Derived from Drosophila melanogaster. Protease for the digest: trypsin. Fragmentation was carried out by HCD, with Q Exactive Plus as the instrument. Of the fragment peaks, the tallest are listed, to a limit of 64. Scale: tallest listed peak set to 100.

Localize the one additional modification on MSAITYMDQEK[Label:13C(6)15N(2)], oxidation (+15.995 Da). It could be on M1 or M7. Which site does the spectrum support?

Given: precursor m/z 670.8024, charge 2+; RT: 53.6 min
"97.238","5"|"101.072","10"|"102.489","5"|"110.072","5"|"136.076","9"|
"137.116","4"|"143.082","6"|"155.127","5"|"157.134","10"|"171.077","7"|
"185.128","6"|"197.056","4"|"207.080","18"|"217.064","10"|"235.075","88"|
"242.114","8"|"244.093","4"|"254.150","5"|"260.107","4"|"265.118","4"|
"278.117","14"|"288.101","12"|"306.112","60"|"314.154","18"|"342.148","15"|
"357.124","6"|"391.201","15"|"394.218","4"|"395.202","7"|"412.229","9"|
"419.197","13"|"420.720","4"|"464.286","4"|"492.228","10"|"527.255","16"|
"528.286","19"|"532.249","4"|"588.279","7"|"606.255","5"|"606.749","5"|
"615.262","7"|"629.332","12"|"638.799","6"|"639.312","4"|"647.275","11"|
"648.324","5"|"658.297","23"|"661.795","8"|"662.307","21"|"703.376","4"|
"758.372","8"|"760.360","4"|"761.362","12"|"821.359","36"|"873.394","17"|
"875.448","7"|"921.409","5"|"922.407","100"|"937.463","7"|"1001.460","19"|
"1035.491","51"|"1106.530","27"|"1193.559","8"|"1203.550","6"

The modification is assigned to M1: M[Oxidation]SAITYMDQEK[Label:13C(6)15N(2)]. The ions b2 at 235.075, b3 at 306.112 and y7 at 922.407 fit M1 and not M7.

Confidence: confident
Matched peaks: immonium Q at 101.07 | immonium Y at 136.08 | y1-H2O at 137.12 | y1 at 155.13 | AI-CO internal at 157.13 | b2-CH4SO at 171.08 | AI internal at 185.13 | a2 at 207.08 | b2-H2O at 217.06 | b2 at 235.08 | b3-CH4SO at 242.11 | DQ internal at 244.09 | TY internal at 265.12 | a3 at 278.12 | b3-H2O at 288.10 | b3 at 306.11 | a4 at 391.20 | y3-H2O at 394.22 | y3-NH3 at 395.20 | y3 at 412.23 | b4 at 419.20 | y4 at 527.26 | y10-H2O^2 at 588.28 | precursor-CH4SO^2 at 638.80 | y5 at 658.30 | precursor-H2O^2 at 661.80 | y6 at 821.36 | y7 at 922.41 | y8 at 1035.49 | y9 at 1106.53 | y10 at 1193.56